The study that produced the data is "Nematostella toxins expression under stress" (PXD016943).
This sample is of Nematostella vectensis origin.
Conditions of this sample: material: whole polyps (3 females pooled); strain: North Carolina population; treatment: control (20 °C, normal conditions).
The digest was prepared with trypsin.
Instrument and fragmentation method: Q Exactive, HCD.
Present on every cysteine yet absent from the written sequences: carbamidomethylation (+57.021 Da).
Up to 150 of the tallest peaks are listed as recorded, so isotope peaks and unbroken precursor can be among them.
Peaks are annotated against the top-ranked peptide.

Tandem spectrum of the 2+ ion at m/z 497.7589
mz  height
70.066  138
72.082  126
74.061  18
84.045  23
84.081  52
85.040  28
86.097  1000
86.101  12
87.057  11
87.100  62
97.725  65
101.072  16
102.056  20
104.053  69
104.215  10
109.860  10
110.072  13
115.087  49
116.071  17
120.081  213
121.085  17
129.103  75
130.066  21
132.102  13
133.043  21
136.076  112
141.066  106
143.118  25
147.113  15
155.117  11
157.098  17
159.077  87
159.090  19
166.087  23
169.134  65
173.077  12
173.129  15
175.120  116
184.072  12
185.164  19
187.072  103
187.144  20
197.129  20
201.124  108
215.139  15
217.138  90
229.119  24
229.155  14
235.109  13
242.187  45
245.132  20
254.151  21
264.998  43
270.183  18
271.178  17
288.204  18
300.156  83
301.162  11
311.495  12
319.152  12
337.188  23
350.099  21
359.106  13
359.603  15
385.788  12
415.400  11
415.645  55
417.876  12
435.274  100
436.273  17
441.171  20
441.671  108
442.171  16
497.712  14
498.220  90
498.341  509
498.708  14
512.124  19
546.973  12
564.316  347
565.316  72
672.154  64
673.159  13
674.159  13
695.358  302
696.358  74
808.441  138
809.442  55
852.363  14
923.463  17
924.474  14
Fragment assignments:
| m/z | ion |
|---|---|
| 84.045 | imm(E-H2O) |
| 86.097 | imm(L/I) |
| 87.100 | imm(L/I) M+1 |
| 102.056 | imm(E) |
| 104.053 | imm(M) |
| 120.081 | imm(F) |
| 121.085 | imm(F) M+1 |
| 159.077 | a2 |
| 175.120 | y1 |
| 187.072 | b2 |
| 201.124 | int(DL-CO) |
| 217.138 | int(LM-CO) |
| 229.119 | int(DL) |
| 245.132 | int(LM) |
| 271.178 | y2-NH3 |
| 288.204 | y2 |
| 300.156 | b3 |
| 301.162 | b3 M+1 |
| 435.274 | y3 |
| 436.273 | y3 M+1 |
| 564.316 | y4 |
| 565.316 | y4 M+1 |
| 695.358 | y5 |
| 696.358 | y5 M+1 |
| 808.441 | y6 |
| 809.442 | y6 M+1 |
| 923.463 | y7 |
| 924.474 | y7 M+1 |
Possible peptides: {"ADLMEFIR": 0.99}
Elemental formula: C44H71N11O13S | Cleavages seen: 7 of 7 | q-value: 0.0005 | From protein: Hypoxanthine phosphoribosyltransferase (NEMVEDRAFT_v1g131270, A7STM7) | Residues: 66-73 | Organism: Nematostella vectensis | Measured neutral mass: 993.503 Da | Cleavage: one end was not made by the enzyme